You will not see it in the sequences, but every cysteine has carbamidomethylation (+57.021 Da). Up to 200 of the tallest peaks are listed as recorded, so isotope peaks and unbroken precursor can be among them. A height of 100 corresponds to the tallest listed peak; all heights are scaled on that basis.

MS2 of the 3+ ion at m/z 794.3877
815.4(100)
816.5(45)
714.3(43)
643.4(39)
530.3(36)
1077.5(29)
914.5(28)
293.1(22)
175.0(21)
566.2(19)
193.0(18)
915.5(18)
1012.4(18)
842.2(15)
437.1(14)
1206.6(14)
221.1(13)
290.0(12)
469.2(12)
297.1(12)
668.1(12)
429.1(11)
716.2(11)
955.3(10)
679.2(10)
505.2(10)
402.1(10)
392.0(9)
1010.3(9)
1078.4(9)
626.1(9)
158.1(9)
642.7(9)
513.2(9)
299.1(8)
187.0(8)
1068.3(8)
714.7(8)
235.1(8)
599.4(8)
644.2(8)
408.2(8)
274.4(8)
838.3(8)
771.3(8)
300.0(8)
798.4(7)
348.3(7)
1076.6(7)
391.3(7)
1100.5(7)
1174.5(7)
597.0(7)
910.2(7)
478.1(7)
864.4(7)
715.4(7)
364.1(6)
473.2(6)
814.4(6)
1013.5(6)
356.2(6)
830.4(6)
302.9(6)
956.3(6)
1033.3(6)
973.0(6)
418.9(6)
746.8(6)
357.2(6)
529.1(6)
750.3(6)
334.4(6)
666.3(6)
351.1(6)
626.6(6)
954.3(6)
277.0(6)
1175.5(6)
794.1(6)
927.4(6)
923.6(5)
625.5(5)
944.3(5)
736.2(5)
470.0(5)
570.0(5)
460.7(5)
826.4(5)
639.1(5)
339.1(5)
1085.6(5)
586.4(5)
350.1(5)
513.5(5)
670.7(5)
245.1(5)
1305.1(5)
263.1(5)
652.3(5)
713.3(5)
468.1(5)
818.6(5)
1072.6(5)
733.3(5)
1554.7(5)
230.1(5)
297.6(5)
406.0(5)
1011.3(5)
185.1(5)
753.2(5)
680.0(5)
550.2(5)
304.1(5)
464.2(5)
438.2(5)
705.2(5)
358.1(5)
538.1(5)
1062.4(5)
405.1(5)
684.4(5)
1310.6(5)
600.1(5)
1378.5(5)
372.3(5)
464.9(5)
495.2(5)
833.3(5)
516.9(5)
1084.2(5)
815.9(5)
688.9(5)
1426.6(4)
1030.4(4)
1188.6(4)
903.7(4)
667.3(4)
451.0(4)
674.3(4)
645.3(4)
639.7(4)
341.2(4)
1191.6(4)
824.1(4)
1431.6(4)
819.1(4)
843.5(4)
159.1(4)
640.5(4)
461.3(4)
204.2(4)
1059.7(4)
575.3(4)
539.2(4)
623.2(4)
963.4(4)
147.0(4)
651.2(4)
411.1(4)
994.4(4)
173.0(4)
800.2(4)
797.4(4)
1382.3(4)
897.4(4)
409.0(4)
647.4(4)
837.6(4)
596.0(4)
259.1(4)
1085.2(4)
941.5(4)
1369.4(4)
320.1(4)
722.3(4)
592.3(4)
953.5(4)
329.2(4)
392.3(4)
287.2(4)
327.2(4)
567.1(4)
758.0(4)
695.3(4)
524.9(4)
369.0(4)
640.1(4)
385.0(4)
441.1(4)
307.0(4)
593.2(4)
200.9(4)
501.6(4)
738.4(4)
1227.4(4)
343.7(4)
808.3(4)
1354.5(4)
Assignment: (carb)-MDFELYLGYEYVTALQNLR
How sure: 0.80
Competing matches: something unlisted [0.20]
Measured neutral mass: 2380.141 Da
Peaks accounted for: 402.1: y3, 530.3: y4, 643.4: y5, 714.3: y6, 815.4: y7, 914.5: y8, 1077.5: y9, 1206.6: y10, 1426.6: y12, 290.0: b2, 437.1: b3, 566.2: b4, 679.2: b5, 842.2: b6, 955.3: b7, 1012.4: b8, 158.1: y1-NH3, 513.2: y4-NH3, 147.0: a1, 175.0: y1 or b1, 438.2: b3 isotope, 567.1: b4 isotope, 644.2: y5 isotope, 915.5: y8 isotope, 956.3: b7 isotope, 1013.5: b8 isotope, 1078.4: y9 isotope

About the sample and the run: Protein digestion was performed with trypsin. Fragmentation was carried out by HCD. The fragment scans are low resolution (about ±0.5 m/z).